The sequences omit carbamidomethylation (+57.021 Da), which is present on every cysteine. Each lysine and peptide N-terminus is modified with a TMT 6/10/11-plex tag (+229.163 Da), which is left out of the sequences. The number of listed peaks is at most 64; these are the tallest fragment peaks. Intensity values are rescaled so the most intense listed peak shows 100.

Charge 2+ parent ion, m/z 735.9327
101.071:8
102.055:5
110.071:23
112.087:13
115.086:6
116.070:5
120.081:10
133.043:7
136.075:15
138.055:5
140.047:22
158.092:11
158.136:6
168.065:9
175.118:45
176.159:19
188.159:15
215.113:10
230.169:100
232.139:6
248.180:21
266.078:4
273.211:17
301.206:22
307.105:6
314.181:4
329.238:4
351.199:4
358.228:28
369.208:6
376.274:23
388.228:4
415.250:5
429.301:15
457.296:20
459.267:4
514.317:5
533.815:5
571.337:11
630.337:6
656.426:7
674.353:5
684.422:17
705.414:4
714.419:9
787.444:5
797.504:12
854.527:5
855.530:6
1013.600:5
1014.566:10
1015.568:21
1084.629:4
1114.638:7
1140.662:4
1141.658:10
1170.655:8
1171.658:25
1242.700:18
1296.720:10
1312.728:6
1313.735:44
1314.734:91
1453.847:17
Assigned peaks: y1 175.12; y2 232.14; y4 388.23; y5 459.27; y8 674.35; y9 787.44; y12 1014.57; y14 1170.66; b1 301.21; b2 358.23; b3 457.30; b4 514.32; b5 571.34; b6 684.42; b7 797.50; b8 854.53; b12 1140.66; y1-17 158.09; y2-17 215.11; y3-17 314.18; a1 273.21; a3 429.30; a6 656.43; imm R-17 112.09; whole tag 230.17
Candidates, best first:
1) AGVGGILGGTAGVGR (confidence 99%)
Modifications: only the fixed ones | Elemental formula: C60[13C]4H112N19[15N]O19 | Intensity explained: 43% | Bonds covered: 13 of 14 | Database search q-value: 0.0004 | Measured neutral mass: 1469.851 Da | Order not shown by the fragments: G9-T10

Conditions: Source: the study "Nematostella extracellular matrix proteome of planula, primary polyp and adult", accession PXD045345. This sample is of Nematostella vectensis origin. The sample: material: decellularized mesoglea (extracellular matrix). Proteins were digested with trypsin. Mass spectrometer: Q Exactive.